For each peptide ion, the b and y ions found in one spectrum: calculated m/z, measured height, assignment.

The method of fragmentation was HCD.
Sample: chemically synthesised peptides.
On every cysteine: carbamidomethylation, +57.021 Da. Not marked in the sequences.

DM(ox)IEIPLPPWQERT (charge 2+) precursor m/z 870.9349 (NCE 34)
263.070 95 b2
276.167 5 y2
376.154 50 b3
405.209 3 y3
457.230 12 y7++
505.196 59 b4
533.268 3 y4
618.280 6 b5
715.333 4 b6
816.400 7 y6
913.453 53 y7
1026.537 2 y8
1123.589 100 y9
1236.674 9 y10
1365.716 4 y11

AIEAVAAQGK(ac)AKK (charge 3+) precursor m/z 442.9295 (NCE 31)
147.113 26 y1
185.128 45 b2
275.208 13 y2
314.171 10 b3
346.245 12 y3
351.219 2 y6++
385.208 3 b4
386.737 25 y7++
422.256 57 y8++
471.790 37 y9++
507.309 41 y10++
516.350 4 y4
571.830 60 y11++
573.372 54 y5
628.372 5 y12++
701.430 34 y6
772.468 80 y7
843.505 100 y8
942.573 18 y9
1013.610 3 y10

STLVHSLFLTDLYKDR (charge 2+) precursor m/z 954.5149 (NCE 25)
175.119 34 y1
290.146 9 y2
302.171 32 b3
401.239 18 b4
418.241 7 y3
538.298 47 b5
581.304 11 y4
625.330 41 b6
694.388 40 y5
738.414 22 b7
745.898 11 b13++
754.399 100 y12++
803.933 27 y13++
809.415 18 y6
860.475 14 y14++
885.483 23 b8
910.463 28 y7
998.567 22 b9
1023.547 27 y8
1099.615 9 b10
1170.615 60 y9
1214.642 18 b11
1283.699 42 y10
1370.731 72 y11
1507.790 55 y12
1733.911 8 b15

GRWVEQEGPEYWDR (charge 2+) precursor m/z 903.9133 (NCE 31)
175.119 100 y1
628.320 20 b5
639.289 20 y4
885.421 40 b7
922.405 40 y7
1168.538 20 b10

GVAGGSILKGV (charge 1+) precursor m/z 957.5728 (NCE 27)
303.203 72 y3
416.287 60 y4
429.209 40 b6
529.371 22 y5
542.293 94 b7
655.377 76 b8
730.446 40 y8
783.472 54 b9
801.483 33 y9
840.494 100 b10

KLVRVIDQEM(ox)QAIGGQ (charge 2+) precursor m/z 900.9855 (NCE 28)
147.076 13 y1
204.098 8 y2
261.119 17 y3
341.255 1 b3
374.203 22 y4
445.241 10 y5
497.356 4 b4
541.322 2 b9++
573.299 4 y6
596.424 3 b5
614.840 7 b10++
678.869 33 b11++
709.508 20 b6
714.387 100 b12++
720.334 3 y7
770.929 57 b13++
799.440 16 b14++
824.535 27 b7
827.951 15 b15++
836.938 3 y15++
849.377 1 y8
952.594 8 b8
977.436 3 y9
1081.636 9 b9
1092.463 1 y10
1228.672 6 b10
1356.730 4 b11
1427.767 7 b12

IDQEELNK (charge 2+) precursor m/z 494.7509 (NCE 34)
147.113 20 y1
229.118 25 b2
261.156 48 y2
357.177 5 b3
374.240 32 y3
380.695 2 y6++
503.282 27 y4
615.262 9 b5
632.325 29 y5
760.384 35 y6
875.411 100 y7

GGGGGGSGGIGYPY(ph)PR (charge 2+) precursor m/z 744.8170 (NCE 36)
115.050 4 b2
172.072 5 b3
175.119 10 y1
229.093 7 b4
272.172 20 y2
286.115 5 b5
343.136 1 b6
515.201 3 y3
612.254 100 y4
714.317 1 b11
775.317 22 y5
832.339 83 y6
945.423 14 y7
1002.444 19 y8
1059.466 30 y9
1146.498 13 y10
1203.519 7 y11
1260.541 2 y12